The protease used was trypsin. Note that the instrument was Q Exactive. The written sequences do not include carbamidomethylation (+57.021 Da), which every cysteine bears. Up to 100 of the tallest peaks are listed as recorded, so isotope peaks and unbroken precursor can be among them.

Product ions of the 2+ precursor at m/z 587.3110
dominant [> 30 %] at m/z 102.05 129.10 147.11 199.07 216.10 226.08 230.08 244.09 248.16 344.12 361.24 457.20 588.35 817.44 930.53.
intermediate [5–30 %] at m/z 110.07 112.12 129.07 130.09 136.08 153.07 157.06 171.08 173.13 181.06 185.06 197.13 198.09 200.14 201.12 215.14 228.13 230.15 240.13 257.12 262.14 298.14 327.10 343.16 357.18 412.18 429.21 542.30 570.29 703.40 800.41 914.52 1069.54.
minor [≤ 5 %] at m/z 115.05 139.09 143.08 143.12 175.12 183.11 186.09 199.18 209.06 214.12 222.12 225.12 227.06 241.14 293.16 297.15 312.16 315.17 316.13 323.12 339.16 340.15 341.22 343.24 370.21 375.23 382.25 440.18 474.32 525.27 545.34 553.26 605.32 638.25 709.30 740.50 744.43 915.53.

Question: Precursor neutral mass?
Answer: 1172.607 Da, which is the difference m/z − 1.00728 multiplied by 2.

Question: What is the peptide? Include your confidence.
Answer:
#1 NEINDNILTK | very strong

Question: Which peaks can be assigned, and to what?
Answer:
216.10	a2
129.10	y1-18
244.09	b2
457.20	internal INDN
817.44	y7
102.05	imm. E
226.08	b2-18
344.12	internal NDN
361.24	y3
248.16	y2
230.08	internal ND
147.11	y1
930.53	y8
130.09	y1-17
703.40	y6
343.16	internal IND
357.18	b3
215.14	internal LT
228.13	internal IN
197.13	internal LT-18
800.41	y7-17
230.15	y2-18
200.14	internal IN-28
341.22	internal NIL
474.32	y4
343.24	y3-18
227.06	b2-17
340.15	b3-17
339.16	b3-18

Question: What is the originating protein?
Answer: Flagellar protein FliL (fliL, S6A300, Treponema pedis), residues 157 to 166.

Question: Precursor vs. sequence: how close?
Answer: theoretical_mz=587.3091; error=+3.2 ppm.